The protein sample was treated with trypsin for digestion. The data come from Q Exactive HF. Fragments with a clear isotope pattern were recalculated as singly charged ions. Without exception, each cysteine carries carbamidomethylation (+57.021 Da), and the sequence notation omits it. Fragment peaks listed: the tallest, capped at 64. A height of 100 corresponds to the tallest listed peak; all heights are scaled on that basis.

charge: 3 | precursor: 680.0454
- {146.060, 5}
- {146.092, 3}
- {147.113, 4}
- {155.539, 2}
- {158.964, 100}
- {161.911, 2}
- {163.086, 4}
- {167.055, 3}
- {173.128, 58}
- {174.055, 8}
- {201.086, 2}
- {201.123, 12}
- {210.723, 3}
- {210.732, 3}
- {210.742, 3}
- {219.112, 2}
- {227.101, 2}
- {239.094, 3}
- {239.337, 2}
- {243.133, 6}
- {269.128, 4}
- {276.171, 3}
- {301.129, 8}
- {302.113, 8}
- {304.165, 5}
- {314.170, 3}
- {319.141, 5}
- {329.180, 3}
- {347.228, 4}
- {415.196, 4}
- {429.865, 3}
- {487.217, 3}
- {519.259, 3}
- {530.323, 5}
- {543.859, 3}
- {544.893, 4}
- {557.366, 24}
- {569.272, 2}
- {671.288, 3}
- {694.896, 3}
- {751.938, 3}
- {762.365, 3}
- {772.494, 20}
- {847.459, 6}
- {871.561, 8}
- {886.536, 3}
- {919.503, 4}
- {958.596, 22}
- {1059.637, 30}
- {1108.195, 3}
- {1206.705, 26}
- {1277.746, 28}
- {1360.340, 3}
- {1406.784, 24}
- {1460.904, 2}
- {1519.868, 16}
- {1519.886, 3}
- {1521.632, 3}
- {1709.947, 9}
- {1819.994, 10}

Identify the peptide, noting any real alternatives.
SLQW(kyn)LEAFTSVSKPLSLK
Confidence: 90%

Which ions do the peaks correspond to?
147.113 y1; 173.128 a2; 201.086 internal EA; 201.123 b2; 219.112 internal AF; 243.133 internal LE; 276.171 internal W(kyn)L-CO; 304.165 internal W(kyn)L; 314.170 internal LEA; 319.141 internal QW(kyn); 329.180 b3; 347.228 y3; 519.259 b4; 530.323 y10^2; 557.366 y5; 694.896 y13-H2O^2; 772.494 y7; 871.561 y8; 919.503 y16^2; 958.596 y9; 1059.637 y10; 1206.705 y11; 1277.746 y12; 1406.784 y13; 1519.868 y14; 1709.947 y15; 1819.994 y16-H2O

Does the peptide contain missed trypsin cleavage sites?
No, none.

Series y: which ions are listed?
y1, y3, y5, y7, y8, y9, y10, y11, y12, y13, y14, y15 and y16.

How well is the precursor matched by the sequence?
Theoretical m/z 680.0455; mass error -0.1 ppm.